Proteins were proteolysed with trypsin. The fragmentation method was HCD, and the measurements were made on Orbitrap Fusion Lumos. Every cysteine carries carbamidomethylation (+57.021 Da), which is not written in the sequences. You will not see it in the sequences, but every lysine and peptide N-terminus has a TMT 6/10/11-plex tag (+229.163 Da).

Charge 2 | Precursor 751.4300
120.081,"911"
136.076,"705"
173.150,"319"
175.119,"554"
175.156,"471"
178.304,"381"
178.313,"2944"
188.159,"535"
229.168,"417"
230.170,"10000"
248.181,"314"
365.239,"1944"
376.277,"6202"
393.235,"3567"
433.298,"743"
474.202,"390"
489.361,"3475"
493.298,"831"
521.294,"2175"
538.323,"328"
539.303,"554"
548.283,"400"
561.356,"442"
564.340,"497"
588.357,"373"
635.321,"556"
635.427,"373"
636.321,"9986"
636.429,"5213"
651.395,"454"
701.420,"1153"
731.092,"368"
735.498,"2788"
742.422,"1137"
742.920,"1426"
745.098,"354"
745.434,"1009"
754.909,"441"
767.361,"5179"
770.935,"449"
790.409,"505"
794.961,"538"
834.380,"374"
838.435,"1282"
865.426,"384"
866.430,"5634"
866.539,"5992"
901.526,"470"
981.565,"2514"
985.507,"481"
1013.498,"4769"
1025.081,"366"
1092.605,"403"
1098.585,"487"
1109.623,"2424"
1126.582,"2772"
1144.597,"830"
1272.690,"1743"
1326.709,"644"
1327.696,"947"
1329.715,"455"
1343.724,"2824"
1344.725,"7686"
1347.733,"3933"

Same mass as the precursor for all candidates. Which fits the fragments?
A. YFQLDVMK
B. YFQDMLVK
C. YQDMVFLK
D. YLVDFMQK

Pick C, YQDMVFLK.

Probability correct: 99%
Identified fragments: {"imm. F": 120.081, "imm. Y": 136.076, "whole tag": 230.170, "a1": 365.239, "y1": 376.277, "b1": 393.235, "int. QDMV": 474.202, "y2": 489.361, "a2": 493.298, "b2": 521.294, "b3": 636.321, "y3": 636.429, "y4": 735.498, "precursor-H2O^2": 742.422, "precursor-NH3^2": 742.920, "b4": 767.361, "a5": 838.435, "b5": 866.430, "y5": 866.539, "y6": 981.565, "a6": 985.507, "b6": 1013.498, "y7-NH3": 1092.605, "a7": 1098.585, "y7": 1109.623, "b7": 1126.582}